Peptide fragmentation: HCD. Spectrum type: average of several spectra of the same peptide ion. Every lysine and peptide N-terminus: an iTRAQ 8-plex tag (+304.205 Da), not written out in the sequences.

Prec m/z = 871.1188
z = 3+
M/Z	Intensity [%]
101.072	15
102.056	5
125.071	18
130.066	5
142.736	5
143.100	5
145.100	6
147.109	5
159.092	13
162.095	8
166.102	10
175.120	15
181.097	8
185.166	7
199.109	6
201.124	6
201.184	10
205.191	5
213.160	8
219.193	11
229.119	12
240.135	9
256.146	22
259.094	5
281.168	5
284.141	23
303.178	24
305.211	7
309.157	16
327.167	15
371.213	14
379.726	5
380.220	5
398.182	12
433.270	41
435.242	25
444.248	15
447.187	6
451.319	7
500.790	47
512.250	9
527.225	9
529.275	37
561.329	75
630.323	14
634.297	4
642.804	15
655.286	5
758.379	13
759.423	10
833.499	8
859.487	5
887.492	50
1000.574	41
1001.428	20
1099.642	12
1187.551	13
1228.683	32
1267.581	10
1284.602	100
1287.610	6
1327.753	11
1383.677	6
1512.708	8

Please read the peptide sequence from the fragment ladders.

The precursor is at m/z 871.1188, its charge is 3+, and its neutral mass is 2610.335 Da.

We read the y series from the C-terminus, starting from water plus a proton (19.018):
y1 175.120: +156.102 = R
y2 303.178: +128.058 = Q
y4 529.275: +226.097 = a gap that could be E + P
y5 630.323: +101.048 = T
y6 758.379: +128.056 = Q
y? 1187.551: +429.172 = a gap of unknown composition
y? 1284.602: +97.051 = P
y? 1383.677: +99.075 = V
y? 1512.708: +129.031 = E
Delta (MH+ - last y): 1098.63 = a gap of unknown composition

b ladder, read from the N-terminal end, beginning with a proton (1.007):
b1 433.270: +432.263 = Q with the terminal +304.21
b2 561.329: +128.059 = Q
b4 759.423: +198.094 = a gap that could be P + T
b5 887.492: +128.069 = Q
b6 1000.574: +113.082 = L/I
b7 1099.642: +99.068 = V
b8 1228.683: +129.041 = E
b9 1327.753: +99.070 = V

Result: QQ<198.094>QLVEVP<429.172>QT<226.097>QR, incomplete where a mass is shown. Each L may be isoleucine.

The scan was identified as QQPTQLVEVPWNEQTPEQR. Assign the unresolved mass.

The gap of 198.094 is PT, calculated 198.100.
The gap of 429.172 is WNE, calculated 429.165.
The gap of 226.097 is PE, calculated 226.095.
Its calculated mass is 2610.334 Da, and the precursor gives 2610.335.

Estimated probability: 99%
What each peak is: 101.07 is Q immonium, 102.06 is E immonium, 159.09 is W immonium, 175.12 is y1, 181.10 is internal-PT-H2O, 185.17 is internal-LV-CO, 199.11 is internal-PT, 201.12 is internal-VE-CO, 213.16 is internal-LV, 229.12 is internal-VE, 256.15 is internal-PW-CO, 284.14 is internal-PW, 303.18 is y2, 305.21 is whole tag, 309.16 is internal-QPT-H2O, 327.17 is internal-QPT, 398.18 is internal-PWN, 433.27 is b1, 512.25 is y4-NH3, 527.23 is internal-PWNE, 529.28 is y4, 561.33 is b2, 630.32 is y5, 634.30 is y10-NH3^2, 642.80 is y10^2, 655.29 is internal-PWNEQ, 758.38 is y6, 759.42 is b4, 859.49 is a5, 887.49 is b5, 1000.57 is b6, 1099.64 is b7, 1187.55 is y9, 1228.68 is b8, 1267.58 is y10-NH3, 1284.60 is y10, 1327.75 is b9, 1383.68 is y11, 1512.71 is y12